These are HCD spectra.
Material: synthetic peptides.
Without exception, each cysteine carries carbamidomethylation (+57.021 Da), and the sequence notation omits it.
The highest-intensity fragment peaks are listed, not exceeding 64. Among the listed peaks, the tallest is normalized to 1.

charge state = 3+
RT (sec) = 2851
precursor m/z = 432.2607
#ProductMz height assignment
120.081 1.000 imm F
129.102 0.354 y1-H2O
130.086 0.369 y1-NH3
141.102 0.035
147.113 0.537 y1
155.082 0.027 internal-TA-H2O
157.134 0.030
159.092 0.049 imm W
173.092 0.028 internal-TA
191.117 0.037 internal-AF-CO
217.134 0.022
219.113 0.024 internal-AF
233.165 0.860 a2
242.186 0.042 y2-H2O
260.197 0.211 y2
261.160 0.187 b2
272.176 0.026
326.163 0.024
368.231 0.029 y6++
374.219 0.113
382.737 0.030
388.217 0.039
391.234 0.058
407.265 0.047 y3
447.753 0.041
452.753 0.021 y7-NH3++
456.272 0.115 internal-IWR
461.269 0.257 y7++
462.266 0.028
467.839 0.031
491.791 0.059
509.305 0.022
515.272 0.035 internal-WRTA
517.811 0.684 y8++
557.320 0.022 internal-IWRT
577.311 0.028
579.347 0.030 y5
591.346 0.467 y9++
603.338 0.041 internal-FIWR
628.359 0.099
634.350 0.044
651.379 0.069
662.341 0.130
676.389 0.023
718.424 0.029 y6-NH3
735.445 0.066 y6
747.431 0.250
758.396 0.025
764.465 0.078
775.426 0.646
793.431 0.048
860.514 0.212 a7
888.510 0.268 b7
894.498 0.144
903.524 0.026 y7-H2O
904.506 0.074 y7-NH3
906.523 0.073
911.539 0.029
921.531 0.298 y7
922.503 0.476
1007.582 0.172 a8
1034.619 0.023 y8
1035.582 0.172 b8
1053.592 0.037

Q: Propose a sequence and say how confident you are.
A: {"LFIWRTAFLK": "almost certain"}

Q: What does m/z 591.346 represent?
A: The identity of the m/z 591.346 peak is y9++: the last 9 residues (FIWRTAFLK), charge 2+.

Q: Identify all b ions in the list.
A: b2, b7 and b8.

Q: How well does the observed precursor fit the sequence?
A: Expected m/z 432.2605; deviation +0.4 ppm.